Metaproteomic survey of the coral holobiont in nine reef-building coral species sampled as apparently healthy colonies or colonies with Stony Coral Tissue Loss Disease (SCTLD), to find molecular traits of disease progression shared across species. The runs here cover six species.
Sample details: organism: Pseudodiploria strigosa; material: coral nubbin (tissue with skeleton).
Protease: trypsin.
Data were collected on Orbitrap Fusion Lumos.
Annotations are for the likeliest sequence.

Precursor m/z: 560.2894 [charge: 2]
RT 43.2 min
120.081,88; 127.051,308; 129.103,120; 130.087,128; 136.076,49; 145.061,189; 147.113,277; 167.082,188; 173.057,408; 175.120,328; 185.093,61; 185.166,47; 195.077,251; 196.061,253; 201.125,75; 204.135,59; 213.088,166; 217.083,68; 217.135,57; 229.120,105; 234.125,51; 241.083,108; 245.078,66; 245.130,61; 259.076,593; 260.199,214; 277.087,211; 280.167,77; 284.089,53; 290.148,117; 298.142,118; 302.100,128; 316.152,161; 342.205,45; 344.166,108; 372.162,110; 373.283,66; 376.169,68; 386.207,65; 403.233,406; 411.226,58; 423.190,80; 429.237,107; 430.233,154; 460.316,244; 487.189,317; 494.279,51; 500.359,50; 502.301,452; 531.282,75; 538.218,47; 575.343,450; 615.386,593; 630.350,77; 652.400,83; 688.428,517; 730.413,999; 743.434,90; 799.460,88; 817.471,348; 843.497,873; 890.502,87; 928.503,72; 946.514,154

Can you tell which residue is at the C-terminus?
R, arginine.

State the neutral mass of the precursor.
From (m/z − 1.00728) × 2 we get 1118.564 Da.

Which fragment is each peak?
- 175.120: y1 +R
- 290.148: y2 +D
- 403.233: y3 +L
- 502.301: y4 +V
- 615.386: y5 +I
- 730.413: y6 +D
- 843.497: y7 +I
- 277.087: b2 +EM[+15.9949]
- 386.207: y3-NH3
- 213.088: b2-CH4SO
- 259.076: b2-H2O
- 372.162: b3-H2O
- 487.189: b4-H2O
- 201.125: int. ID-CO
- 229.120: int. ID
- 342.205: int. IDI

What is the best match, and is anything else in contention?
#1 EM[+15.9949]IDIVLDR 99%

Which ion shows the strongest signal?
The peak at m/z 730.413 belongs to y6, i.e. the last 6 residues (DIVLDR), charge 1+.

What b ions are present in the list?
b2.